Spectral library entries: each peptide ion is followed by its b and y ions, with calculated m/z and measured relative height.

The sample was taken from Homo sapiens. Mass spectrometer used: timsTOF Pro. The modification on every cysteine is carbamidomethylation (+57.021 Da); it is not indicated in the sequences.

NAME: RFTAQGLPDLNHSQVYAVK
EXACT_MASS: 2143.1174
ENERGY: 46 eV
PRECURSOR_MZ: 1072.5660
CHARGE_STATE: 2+
m/e,Abundance,label
774.4257,100,b7
986.5054,100,b9
794.4407,76,y7
1158.6266,76,y10
661.3416,73,b6
1045.5425,36,y9
$$$$

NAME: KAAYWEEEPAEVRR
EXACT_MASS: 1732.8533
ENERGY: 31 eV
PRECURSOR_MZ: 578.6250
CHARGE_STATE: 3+
m/e,Abundance,label
803.3864,100,y13++
650.8177,61,y10++
364.2141,51,y6++
767.8679,49,y12++
557.7780,37,y9++
428.7354,26,y7++
732.3493,25,y11++
493.2567,24,y8++
985.5062,23,y8
430.2885,20,y3
559.3311,20,y4
1114.5487,20,y9
749.3617,18,b6
878.4043,16,b7
434.2398,12,b4
702.3275,6,b12++
727.4210,6,y6
620.3191,5,b5
$$$$

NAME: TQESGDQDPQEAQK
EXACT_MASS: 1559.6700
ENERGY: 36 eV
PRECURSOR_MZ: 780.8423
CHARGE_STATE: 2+
m/e,Abundance,label
700.3624,100,y6
359.1561,52,b3
346.2085,51,y3
1202.5284,47,y11
275.1714,45,y2
503.2096,35,b5
1215.4761,31,b11
603.3097,29,y5
230.1135,26,b2
815.3894,26,y7
618.2366,24,b6
475.2511,23,y4
1058.4749,21,y9
861.3221,20,b8
943.4479,20,y8
746.2952,19,b7
446.1881,19,b4
1086.4335,16,b10
1286.5132,14,b12
1331.5709,14,y12
1115.4963,7,y10
$$$$

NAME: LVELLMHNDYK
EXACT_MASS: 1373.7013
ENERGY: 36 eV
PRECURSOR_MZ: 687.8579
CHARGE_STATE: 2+
m/e,Abundance,label
310.1761,100,y2
342.2024,82,b3
807.3454,56,y6
676.3049,53,y5
920.4294,34,y7
568.3705,28,b5
213.1598,28,b2
455.2864,26,b4
1162.5562,26,y9
539.2460,25,y4
836.4698,23,b7
699.4109,21,b6
950.5128,19,b8
425.2031,12,y3
1065.5398,12,b9
1228.6030,5,b10
1033.5135,4,y8
$$$$

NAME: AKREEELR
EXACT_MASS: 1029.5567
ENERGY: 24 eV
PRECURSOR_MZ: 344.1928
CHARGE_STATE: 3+
m/e,Abundance,label
417.2456,100,y3
288.2030,74,y2
546.2882,54,y4
675.3308,46,y5
416.2196,36,y6++
480.2671,23,y7++
614.3256,23,b5
372.1878,19,b6++
485.2831,11,b4
743.3682,7,b6
$$$$

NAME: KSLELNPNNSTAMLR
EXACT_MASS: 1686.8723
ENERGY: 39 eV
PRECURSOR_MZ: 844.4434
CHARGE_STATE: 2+
m/e,Abundance,label
678.3604,100,y6
458.2609,94,b4
571.3450,88,b5
1003.4990,86,y9
906.4462,58,y8
1117.5419,58,y10
288.2030,39,y2
1230.6260,36,y11
1559.7847,28,y14
685.3879,18,b6
$$$$

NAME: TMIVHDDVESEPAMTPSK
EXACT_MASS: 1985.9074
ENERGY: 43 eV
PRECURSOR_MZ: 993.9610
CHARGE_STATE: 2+
m/e,Abundance,label
947.4503,100,y9
697.3338,98,b6
582.3068,88,b5
1405.6151,83,y13
731.3756,47,y7
911.4291,40,b8
331.1976,37,y3
1290.5883,35,y12
346.1795,22,b3
1076.4928,18,y10
1256.5464,18,b11
812.3607,17,b7
$$$$

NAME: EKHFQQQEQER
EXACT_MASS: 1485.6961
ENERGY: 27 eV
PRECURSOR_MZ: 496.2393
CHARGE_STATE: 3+
m/e,Abundance,label
258.1448,100,b2
561.2627,95,y4
689.3213,79,y5
670.3307,76,b5
542.2722,66,b4
432.2201,34,y3
817.3799,18,y6
$$$$

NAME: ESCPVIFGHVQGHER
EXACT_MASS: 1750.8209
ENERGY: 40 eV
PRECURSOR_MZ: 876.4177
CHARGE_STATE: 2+
m/e,Abundance,label
626.3005,100,y5
725.3689,100,y6
1375.7229,90,y12
573.2337,82,b5
498.2419,81,y4
1126.5350,65,b10
474.1653,44,b4
919.4493,42,y8
1179.6018,37,y10
686.3178,18,b6
441.2205,16,y3
1066.5177,16,y9
$$$$

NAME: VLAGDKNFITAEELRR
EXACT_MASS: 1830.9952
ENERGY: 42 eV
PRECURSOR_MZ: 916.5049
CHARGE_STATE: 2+
m/e,Abundance,label
1059.5834,100,b10
1248.6696,72,y10
444.3041,40,y3
698.3832,28,b7
456.2453,17,b5
573.3467,15,y4
702.3893,15,y5
958.5356,15,b9
845.4516,14,b8
987.5582,14,y8
$$$$